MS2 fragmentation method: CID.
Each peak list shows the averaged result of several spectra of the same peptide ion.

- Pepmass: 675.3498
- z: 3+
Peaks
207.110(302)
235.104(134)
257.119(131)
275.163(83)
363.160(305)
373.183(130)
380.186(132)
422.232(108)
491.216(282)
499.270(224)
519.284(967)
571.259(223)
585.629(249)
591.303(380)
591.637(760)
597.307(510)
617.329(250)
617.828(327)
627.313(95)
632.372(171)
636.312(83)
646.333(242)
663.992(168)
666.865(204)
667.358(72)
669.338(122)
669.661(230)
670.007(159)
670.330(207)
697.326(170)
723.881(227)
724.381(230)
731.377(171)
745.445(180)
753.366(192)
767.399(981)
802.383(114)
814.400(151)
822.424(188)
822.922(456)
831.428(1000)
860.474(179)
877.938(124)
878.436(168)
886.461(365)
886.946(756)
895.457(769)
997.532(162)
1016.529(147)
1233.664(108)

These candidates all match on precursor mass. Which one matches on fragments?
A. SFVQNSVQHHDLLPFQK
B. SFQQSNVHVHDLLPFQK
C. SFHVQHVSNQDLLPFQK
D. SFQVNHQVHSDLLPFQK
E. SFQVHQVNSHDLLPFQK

Best fit: B
The b and y ion matches total 11 for A, 19 for B, 9 for C, 11 for D and 13 for E.

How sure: very strong
Annotation:
m/z 207.110: a2
m/z 235.104: b2
m/z 257.119: QQ internal
m/z 275.163: y2
m/z 363.160: b3
m/z 373.183: PFQ internal
m/z 422.232: y3
m/z 491.216: b4
m/z 499.270: y8^2
m/z 519.284: y4
m/z 597.307: y15^3
m/z 617.329: y10^2
m/z 617.828: y10^2 isotope
m/z 632.372: y5
m/z 646.333: y16^3
m/z 666.865: y11^2
m/z 667.358: y11^2 isotope
m/z 669.338: precursor-18^3
m/z 669.661: precursor-17^3
m/z 723.881: y12^2
m/z 724.381: y12^2 isotope
m/z 745.445: y6
m/z 753.366: b13^2
m/z 767.399: y13^2
m/z 822.424: y14-18^2
m/z 822.922: y14-17^2
m/z 831.428: y14^2
m/z 860.474: y7
m/z 886.461: y15-18^2
m/z 886.946: y15-17^2
m/z 895.457: y15^2
m/z 997.532: y8
m/z 1233.664: y10